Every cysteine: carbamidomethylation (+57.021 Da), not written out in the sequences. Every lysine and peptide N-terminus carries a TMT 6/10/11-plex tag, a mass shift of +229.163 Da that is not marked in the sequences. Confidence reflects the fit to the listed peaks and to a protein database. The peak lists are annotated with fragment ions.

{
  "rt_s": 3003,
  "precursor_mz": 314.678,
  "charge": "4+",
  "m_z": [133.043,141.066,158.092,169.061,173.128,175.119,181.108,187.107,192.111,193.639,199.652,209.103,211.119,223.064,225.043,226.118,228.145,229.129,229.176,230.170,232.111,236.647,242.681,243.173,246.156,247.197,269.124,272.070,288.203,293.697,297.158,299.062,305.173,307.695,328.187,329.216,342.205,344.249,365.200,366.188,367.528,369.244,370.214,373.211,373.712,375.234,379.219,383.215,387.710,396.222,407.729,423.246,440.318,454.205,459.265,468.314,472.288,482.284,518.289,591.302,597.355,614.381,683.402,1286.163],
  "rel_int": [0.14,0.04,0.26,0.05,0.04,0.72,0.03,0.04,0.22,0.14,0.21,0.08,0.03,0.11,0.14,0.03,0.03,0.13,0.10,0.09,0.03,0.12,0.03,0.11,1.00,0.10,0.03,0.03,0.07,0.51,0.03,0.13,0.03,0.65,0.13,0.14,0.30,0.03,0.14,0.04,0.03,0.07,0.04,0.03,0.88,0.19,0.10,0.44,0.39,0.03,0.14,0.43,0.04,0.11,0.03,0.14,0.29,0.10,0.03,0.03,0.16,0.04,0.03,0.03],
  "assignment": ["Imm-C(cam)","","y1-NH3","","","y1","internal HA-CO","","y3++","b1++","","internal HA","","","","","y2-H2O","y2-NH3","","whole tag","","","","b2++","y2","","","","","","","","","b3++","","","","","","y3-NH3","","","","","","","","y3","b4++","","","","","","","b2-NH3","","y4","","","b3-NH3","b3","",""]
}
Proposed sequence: RVECVHAR (confidence 99%)
Mods: only the fixed ones; Molecular formula: C49[13C]4H91N18[15N]O14S; Theoretical neutral mass: 1254.6818 Da; Explained intensity: 49%; Cleavages seen: 7 of 7; From protein: ADAMTS-like protein 1 (ADAMTSL1, Q8N6G6); Residues: 1691-1698; Taxon: Homo sapiens

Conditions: The sample derives from Homo sapiens. Sample conditions: material: lung tissue; clinical group: never-smoker lung adenocarcinoma without EGFR or ALK alteration; extract: tryptic peptides, high-pH reversed-phase fraction, global proteome; fraction: 5. The enzyme used for digestion was trypsin. Which instrument and fragmentation? Q Exactive and HCD.